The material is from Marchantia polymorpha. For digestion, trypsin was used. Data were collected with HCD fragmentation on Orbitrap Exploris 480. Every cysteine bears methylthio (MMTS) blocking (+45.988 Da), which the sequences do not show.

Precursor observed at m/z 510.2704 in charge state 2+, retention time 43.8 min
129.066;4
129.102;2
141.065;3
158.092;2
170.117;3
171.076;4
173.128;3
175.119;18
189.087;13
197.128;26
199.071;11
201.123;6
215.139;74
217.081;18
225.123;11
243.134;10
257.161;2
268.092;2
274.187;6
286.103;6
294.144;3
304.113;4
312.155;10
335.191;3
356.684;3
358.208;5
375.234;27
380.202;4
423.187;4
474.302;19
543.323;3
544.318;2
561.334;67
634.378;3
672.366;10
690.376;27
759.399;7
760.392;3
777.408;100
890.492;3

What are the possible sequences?
  ELSESVTVR, probability 99%

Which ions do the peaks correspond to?
175.12,y1
274.19,y2
375.23,y3
474.30,y4
561.33,y5
690.38,y6
777.41,y7
890.49,y8
243.13,b2
158.09,y1-17
257.16,y2-17
358.21,y3-17
543.32,y5-18
672.37,y6-18
759.40,y7-18
380.20,y7-18^2
225.12,b2-18
312.16,b3-18
215.14,a2
173.13,internal-LS-28
189.09,internal-SE-28
199.07,internal-SE-18
201.12,internal-LS
217.08,internal-SE
286.10,internal-SES-18
304.11,internal-SES

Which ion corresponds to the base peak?
The ion y7 accounts for m/z 777.408: the last 7 residues (SESVTVR), charge 1+.

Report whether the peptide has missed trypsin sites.
It has none.